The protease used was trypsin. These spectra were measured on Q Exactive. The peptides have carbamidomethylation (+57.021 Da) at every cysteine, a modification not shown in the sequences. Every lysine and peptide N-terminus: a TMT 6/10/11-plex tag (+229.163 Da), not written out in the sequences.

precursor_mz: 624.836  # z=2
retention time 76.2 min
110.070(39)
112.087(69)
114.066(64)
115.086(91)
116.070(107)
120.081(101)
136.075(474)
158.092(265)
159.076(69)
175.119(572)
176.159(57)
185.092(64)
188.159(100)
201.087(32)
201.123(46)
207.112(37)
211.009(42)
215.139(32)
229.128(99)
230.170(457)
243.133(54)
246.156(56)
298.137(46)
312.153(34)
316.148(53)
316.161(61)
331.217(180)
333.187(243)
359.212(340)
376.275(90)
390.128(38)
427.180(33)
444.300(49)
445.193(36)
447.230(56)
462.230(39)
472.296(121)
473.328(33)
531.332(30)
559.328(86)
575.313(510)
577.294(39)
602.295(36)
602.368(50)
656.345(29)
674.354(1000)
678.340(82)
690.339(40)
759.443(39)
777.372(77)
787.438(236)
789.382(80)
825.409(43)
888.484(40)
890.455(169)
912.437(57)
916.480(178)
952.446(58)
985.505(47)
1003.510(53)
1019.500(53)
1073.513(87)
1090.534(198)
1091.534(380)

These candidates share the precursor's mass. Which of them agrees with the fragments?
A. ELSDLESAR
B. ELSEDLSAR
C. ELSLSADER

(A)
How many b and y ions does each candidate match? 15 for A, 11 for B and 8 for C.

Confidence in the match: 0.99
Ions assigned: 112.087 is imm R-17, 158.092 is y1-17, 159.076 is internal-SA, 175.119 is y1, 201.123 is internal-LS, 215.139 is internal-LE-28, 229.128 is y2-17, 230.170 is whole tag, 243.133 is internal-LE, 246.156 is y2, 298.137 is internal-LSD-18, 316.148 is internal-LSD, 316.161 is y3-17, 331.217 is a1, 333.187 is y3, 359.212 is b1, 444.300 is a2, 445.193 is internal-SDLE, 462.230 is y4, 472.296 is b2, 531.332 is a3, 559.328 is b3, 575.313 is y5, 656.345 is b4-18, 674.354 is b4, 690.339 is y6, 759.443 is a5, 777.372 is y7, 787.438 is b5, 888.484 is a6, 890.455 is y8, 916.480 is b6, 985.505 is b7-18, 1003.510 is b7